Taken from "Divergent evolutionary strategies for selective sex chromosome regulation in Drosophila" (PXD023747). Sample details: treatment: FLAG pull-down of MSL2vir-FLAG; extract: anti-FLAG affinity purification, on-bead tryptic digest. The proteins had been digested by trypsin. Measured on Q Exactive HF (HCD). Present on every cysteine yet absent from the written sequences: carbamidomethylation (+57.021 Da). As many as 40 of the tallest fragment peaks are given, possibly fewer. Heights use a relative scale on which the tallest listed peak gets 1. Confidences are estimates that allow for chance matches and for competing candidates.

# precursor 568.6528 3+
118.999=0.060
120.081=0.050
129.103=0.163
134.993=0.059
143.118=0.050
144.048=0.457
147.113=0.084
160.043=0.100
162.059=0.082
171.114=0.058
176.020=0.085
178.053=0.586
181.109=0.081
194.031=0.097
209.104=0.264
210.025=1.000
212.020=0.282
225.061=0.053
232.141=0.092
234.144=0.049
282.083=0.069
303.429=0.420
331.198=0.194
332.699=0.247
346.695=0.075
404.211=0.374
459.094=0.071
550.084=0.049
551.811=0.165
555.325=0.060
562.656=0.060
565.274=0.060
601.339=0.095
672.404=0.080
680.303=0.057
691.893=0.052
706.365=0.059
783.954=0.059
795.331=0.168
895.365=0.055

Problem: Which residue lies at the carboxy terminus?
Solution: Lysine, K.

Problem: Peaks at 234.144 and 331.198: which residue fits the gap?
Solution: gap=97.054; residue=proline (P); residue mass=97.053

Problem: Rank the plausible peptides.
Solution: HALAERPDIVVATPSK
Probability: 0.99

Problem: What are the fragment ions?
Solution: {"129.103": "y1-18", "147.113": "y1", "181.109": "a2", "209.104": "b2", "234.144": "y2", "331.198": "y3", "551.811": "b10(2+)", "562.656": "precursor-18(3+)", "601.339": "b11(2+)", "691.893": "y13(2+)", "783.954": "y15(2+)"}

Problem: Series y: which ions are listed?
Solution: y1, y2, y3, y13 and y15.

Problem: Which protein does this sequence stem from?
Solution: RNA helicase (Dvir\GJ15568, B4MB01), residues 129 to 144.